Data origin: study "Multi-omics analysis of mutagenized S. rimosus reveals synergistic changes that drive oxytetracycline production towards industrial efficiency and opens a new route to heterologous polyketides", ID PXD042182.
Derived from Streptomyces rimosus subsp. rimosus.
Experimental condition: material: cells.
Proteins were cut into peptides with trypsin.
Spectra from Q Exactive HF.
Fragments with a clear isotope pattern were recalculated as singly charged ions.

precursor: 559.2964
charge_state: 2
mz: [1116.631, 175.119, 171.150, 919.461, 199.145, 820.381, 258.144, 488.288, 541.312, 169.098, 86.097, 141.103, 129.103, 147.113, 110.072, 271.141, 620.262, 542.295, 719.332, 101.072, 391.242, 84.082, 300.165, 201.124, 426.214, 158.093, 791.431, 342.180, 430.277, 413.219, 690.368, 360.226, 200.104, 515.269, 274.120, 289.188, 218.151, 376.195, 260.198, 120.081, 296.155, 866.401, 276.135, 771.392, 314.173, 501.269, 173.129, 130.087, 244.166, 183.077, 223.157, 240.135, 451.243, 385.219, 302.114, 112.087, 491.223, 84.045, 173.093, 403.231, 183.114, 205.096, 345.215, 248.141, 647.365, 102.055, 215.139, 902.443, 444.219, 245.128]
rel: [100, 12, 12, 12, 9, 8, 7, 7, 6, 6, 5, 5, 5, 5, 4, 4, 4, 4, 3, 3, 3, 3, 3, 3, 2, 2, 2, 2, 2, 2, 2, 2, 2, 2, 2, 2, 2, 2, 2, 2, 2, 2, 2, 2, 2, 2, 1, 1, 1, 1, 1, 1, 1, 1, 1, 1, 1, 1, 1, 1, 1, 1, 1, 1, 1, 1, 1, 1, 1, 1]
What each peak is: 175.119 (y1) | 171.150 (a2) | 199.145 (b2) | 820.381 (y7) | 620.262 (y5) | 719.332 (y6) | 158.093 (y1-NH3) | 376.195 (y3) | 112.087 (imm. R-NH3) | 491.223 (y4) | 84.045 (imm. E-H2O) | 102.055 (imm. E) | 245.128 (y2-NH3)
Match: VVVTVEDNSR (99%)
Formula: C46H80N14O18 | Monoisotopic mass: 1116.5775 Da | Share of listed intensity explained: 19% | Cleavages seen: 7 of 9 | Protein match: 1-deoxy-D-xylulose-5-phosphate synthase (dxs2, A0ABY3YX40) | Taxon: Streptomyces rimosus | Measured neutral mass: 1116.578 Da